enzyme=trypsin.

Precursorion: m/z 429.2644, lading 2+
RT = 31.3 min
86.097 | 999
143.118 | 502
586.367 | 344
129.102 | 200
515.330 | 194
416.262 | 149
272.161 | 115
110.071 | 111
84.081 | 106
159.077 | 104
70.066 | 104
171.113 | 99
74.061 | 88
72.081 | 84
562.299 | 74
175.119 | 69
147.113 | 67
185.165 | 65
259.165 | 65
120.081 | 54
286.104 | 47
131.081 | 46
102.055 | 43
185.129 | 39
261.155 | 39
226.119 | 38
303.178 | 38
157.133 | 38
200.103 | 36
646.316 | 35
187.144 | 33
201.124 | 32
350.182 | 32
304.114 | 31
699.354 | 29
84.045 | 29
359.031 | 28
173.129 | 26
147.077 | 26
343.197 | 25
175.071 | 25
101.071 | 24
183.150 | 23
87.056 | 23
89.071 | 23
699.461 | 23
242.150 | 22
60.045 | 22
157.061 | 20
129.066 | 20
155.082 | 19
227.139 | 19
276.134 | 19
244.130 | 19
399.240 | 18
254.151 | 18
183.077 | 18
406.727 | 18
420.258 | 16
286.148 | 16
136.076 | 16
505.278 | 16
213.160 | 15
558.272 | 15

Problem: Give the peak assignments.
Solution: 175.119: y1+ | 303.178: y2+ | 416.262: y3+ | 515.330: y4+ | 586.367: y5+ | 159.077: b2+ | 272.161: b3+ | 343.197: b4+ | 286.148: y2-NH3+ | 254.151: b3-H2O+ | 74.061: a1+ | 131.081: a2+ | 420.258: precursor-H2O++ | 143.118: int. GL-CO | 157.133: int. LA-CO | 171.113: int. GL | 185.129: int. LA | 185.165: int. VL-CO | 213.160: int. VL | 242.150: int. LQ | 72.081: V immonium | 84.045: Q-NH3 immonium | 86.097: L/I immonium | 101.071: Q immonium

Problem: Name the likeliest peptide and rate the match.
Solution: TGLAVLQR 99%

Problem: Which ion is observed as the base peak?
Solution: m/z 86.097 is identified as L/I immonium, representing the immonium ion of leucine or isoleucine.